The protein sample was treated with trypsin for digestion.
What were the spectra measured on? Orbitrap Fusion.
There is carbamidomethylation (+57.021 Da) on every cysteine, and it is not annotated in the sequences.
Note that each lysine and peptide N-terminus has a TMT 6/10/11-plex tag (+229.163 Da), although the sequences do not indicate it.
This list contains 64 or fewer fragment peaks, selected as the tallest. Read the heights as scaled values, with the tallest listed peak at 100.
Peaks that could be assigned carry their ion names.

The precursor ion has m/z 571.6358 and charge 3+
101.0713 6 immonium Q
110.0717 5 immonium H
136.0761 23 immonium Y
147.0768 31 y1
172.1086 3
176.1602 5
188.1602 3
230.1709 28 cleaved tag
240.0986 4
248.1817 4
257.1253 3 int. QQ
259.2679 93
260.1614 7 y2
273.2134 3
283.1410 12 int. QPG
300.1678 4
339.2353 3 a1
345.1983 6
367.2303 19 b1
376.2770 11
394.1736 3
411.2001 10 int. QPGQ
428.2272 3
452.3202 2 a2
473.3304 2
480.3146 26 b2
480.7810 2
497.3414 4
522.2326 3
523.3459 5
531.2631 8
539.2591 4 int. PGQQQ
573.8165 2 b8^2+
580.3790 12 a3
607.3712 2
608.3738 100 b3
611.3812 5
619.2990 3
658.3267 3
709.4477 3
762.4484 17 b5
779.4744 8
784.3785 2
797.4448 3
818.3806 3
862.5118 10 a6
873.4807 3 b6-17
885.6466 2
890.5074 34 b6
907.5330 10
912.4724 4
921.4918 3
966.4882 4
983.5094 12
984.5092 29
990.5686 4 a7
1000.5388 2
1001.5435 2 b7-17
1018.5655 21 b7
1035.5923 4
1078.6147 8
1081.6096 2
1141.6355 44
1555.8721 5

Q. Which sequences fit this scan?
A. HLQPGQQQSGYIQ
Est. probability: 99%